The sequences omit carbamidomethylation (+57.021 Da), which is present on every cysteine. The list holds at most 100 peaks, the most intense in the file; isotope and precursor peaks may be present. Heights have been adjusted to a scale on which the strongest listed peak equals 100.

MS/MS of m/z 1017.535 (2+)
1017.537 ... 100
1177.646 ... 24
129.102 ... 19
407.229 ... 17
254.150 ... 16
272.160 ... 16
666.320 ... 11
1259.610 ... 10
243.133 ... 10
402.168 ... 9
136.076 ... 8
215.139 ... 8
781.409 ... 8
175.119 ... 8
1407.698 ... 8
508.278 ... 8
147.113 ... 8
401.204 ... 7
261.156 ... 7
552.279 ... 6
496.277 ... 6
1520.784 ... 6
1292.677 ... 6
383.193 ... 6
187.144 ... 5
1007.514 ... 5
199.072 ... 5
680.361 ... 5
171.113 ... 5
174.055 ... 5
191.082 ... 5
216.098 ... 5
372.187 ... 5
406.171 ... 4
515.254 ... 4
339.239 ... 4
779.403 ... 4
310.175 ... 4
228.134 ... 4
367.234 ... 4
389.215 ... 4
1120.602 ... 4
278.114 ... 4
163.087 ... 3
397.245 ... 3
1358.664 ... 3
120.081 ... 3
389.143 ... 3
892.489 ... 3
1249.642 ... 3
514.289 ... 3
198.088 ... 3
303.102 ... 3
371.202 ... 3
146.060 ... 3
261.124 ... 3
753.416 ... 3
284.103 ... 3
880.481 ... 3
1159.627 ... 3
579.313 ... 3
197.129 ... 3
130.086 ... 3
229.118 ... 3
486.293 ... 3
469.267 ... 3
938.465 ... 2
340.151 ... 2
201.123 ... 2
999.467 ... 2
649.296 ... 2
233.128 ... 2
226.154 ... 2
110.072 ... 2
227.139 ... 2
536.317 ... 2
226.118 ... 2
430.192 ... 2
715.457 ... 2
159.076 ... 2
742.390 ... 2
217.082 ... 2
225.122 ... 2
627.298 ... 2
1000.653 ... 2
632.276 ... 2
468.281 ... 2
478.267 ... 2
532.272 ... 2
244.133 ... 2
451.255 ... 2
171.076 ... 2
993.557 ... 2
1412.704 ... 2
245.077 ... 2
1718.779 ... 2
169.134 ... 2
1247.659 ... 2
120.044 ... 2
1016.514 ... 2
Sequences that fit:
1. IGTLELDDPSLVTTATPYK	99%
Mods: none | Formula: C91H148N20O32 | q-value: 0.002 | Neutral mass: 2033.055 Da | Order not fixed by the main ion series: I1-G2, L4-E5, P9-S10
Ions assigned: 129.102: y1-H2O | 130.086: y1-NH3 | 136.076: immonium Y | 147.113: y1 | 171.113: b2 | 254.150: b3-H2O | 272.160: b3 | 310.175: y2 | 367.234: b4-H2O | 389.215: y3-H2O | 397.245: internal PSLV | 401.204: internal GTLE | 407.229: y3 | 486.293: a5 | 496.277: b5-H2O | 508.278: y4 | 514.289: b5 | 579.313: y5 | 680.361: y6 | 781.409: y7 | 880.481: y8 | 993.557: y9 | 1017.537: parent^2 | 1159.627: y11-H2O | 1177.646: y11 | 1292.677: y12 | 1407.698: y13 | 1520.784: y14

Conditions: Organisms in this study: Spodoptera frugiperda and Trichoplusia ni. Digestion was done with trypsin. Fragments with a clear isotope pattern were recalculated as singly charged ions.